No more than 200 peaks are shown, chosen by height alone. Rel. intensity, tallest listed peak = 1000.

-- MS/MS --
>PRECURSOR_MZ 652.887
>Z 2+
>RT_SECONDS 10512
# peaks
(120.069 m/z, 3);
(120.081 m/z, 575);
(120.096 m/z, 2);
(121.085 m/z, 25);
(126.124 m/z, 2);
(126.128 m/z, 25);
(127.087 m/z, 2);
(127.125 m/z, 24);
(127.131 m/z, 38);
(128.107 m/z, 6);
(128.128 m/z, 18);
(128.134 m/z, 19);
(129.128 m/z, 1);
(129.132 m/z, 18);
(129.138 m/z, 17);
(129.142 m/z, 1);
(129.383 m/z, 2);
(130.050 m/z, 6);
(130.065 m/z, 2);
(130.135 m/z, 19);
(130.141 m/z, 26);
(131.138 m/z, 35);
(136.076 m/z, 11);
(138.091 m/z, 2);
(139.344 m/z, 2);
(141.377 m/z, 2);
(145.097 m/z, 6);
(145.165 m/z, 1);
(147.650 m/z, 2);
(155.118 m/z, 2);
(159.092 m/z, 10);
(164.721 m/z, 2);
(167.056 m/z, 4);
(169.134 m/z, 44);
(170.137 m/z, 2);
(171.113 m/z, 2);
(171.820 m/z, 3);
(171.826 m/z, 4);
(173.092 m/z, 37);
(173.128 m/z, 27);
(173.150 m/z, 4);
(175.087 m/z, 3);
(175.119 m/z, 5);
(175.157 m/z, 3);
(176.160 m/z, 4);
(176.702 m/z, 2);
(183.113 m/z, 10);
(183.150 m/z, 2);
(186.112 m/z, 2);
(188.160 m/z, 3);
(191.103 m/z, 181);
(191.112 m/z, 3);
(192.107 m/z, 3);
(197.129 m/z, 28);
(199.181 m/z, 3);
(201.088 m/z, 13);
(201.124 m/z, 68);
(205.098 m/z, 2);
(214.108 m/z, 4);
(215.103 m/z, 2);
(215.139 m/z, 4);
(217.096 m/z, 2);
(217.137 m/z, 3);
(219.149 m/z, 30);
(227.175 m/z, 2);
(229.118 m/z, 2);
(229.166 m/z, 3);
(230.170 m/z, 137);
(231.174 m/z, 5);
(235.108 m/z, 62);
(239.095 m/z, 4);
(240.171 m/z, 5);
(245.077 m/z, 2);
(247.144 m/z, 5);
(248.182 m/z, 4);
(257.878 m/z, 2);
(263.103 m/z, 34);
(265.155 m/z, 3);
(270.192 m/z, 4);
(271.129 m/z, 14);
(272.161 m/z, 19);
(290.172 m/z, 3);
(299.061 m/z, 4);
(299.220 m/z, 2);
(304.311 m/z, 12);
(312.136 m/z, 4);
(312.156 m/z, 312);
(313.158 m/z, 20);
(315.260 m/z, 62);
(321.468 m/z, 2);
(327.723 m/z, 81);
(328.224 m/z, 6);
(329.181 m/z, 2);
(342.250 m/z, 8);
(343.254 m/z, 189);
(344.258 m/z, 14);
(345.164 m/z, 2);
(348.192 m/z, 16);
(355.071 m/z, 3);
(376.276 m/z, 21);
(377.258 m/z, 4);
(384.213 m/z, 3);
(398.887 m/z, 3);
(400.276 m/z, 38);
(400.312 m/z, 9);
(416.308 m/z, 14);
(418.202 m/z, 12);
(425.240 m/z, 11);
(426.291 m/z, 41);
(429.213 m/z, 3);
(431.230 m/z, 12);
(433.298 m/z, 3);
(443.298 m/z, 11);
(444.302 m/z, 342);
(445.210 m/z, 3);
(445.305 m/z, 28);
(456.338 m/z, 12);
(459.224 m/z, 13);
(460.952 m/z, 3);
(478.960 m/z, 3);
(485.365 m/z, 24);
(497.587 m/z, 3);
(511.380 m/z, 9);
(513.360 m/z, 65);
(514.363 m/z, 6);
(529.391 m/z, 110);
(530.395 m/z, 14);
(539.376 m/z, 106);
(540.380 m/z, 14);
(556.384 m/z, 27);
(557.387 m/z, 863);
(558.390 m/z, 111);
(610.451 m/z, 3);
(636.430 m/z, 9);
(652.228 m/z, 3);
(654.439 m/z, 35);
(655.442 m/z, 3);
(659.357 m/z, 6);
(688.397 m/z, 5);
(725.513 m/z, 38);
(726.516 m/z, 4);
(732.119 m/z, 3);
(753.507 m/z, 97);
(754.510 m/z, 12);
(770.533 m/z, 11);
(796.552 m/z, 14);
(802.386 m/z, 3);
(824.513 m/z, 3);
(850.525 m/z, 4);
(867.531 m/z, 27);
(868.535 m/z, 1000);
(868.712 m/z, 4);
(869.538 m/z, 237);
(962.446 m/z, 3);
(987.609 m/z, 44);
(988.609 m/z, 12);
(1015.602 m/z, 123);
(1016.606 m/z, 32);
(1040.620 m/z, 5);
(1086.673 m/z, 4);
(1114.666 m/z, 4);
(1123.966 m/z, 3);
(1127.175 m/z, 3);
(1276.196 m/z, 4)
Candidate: [TMT6plex]-ITLPVDFVTA [0.99]
Mods: a TMT 6/10/11-plex tag on the N-terminus
Elemental formula: C59[13C]4H102N11[15N]O17
Theoretical neutral mass: 1303.7590 Da
Share of listed intensity explained: 88%
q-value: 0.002
Protein: Phosphoglycerate kinase 1 (PGK1, P00558)
Taxon: Homo sapiens
Neutral mass: 1303.759 Da
Peptide ends: one end was not made by the enzyme
Stretches of unproven order: P4-V5, T9-A10
Ions assigned:
191.103,y2
290.172,y3
343.254,b1
444.302,b2
557.387,b3
753.507,b5
868.535,b6
1015.602,b7
1114.666,b8
173.092,y2-18
272.161,y3-18
426.291,b2-18
539.376,b3-18
636.430,b4-18
850.525,b6-18
315.260,a1
416.308,a2
529.391,a3
725.513,a5
987.609,a7
1086.673,a8
169.134,internal-PV-28
173.128,internal-VT-28
183.113,internal-VT-18
197.129,internal-PV
201.124,internal-VT
215.103,internal-VD
215.139,internal-TL
219.149,internal-FV-28
235.108,internal-DF-28
247.144,internal-FV
263.103,internal-DF
312.156,internal-PVD
348.192,internal-FVT
425.240,internal-LPVD
459.224,internal-PVDF
120.081,Imm-F
230.170,whole tag
126.124,reporter
126.128,reporter
127.125,reporter
127.131,reporter
128.128,reporter
128.134,reporter
129.128,reporter
129.132,reporter
129.138,reporter
129.142,reporter
130.135,reporter
130.141,reporter
131.138,reporter
121.085,Imm-F isotope
170.137,internal-PV-28 isotope
192.107,y2 isotope
231.174,whole tag isotope
313.158,internal-PVD isotope
344.258,b1 isotope
445.305,b2 isotope
530.395,a3 isotope
540.380,b3-18 isotope
558.390,b3 isotope
726.516,a5 isotope
754.510,b5 isotope
869.538,b6 isotope
988.609,a7 isotope
1016.606,b7 isotope

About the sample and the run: The material is from Homo sapiens. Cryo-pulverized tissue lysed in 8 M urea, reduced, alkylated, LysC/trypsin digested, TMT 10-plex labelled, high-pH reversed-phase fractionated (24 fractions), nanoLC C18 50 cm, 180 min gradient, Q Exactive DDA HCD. Sample details: material: lung tissue; clinical group: never-smoker lung adenocarcinoma without EGFR or ALK alteration; extract: tryptic peptides, high-pH reversed-phase fraction, global proteome; fraction: 10. Protease used: trypsin. Instrument: Q Exactive; fragmentation: HCD.